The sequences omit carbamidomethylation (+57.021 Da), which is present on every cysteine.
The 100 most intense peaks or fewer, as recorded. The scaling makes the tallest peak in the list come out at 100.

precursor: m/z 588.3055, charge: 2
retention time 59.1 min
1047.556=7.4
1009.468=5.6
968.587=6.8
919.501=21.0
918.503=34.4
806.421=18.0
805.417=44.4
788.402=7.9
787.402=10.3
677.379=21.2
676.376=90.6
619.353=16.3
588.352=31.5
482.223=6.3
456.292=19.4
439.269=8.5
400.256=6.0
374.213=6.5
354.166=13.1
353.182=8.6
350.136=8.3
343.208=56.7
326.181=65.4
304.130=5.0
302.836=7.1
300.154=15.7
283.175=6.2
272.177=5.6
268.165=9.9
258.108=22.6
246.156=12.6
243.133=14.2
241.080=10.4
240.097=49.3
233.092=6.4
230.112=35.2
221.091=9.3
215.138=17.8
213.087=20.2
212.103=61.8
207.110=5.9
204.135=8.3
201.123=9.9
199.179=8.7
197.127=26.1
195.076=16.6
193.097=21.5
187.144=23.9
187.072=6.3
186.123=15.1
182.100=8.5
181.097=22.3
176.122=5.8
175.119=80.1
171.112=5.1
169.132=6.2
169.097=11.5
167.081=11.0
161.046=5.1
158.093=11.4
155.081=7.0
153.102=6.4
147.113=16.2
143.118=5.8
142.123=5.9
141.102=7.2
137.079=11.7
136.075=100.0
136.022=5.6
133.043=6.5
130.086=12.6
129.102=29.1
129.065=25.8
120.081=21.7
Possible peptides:
1. QELEGYLPAR (99%)
Mods: none
Formula: C52H82N14O17
Mass error: -1.5 ppm
Explained intensity: 64%
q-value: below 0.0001
From protein: Pyruvate dehydrogenase E1 component (aceE, B4F0Y8)
Location: 458-467
Neutral mass: 1174.596 Da
Residues the ladder does not order: Q1-E2
Fragment ions:
immonium Y	136.075
y6	676.376
y1	175.119
y3-NH3	326.181
y3	343.208
b2-H2O	240.097
y7	805.417
a2	230.112
y8	918.503
b2	258.108
int GY-CO	193.097
y6 M+1	677.379
y8 M+1	919.501
y4	456.292
y7 M+1	806.421
int EL-CO	215.138
y5	619.353
int LEG	300.154
int EL	243.133
b3-NH3	354.166
y2	246.156
immonium Y M+1	137.079
int PA	169.097
y1-NH3	158.093
b2-NH3	241.080
y7-H2O	787.402
int GY	221.091
b3-H2O	353.182
y4-NH3	439.269
int EGY	350.136
y7-H2O M+1	788.402
int PA-CO	141.102
int EG	187.072
b4-H2O	482.223
y1 M+1	176.122

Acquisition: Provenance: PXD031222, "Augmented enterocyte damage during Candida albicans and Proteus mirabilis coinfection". Organisms in this study: Candida albicans and Proteus mirabilis HI4320. Sample details: strain: HI4320; medium: KBM cell culture medium; treatment: none (unconditioned medium); time: 5 h. Digest: trypsin. The mass spectrometer was Q Exactive HF.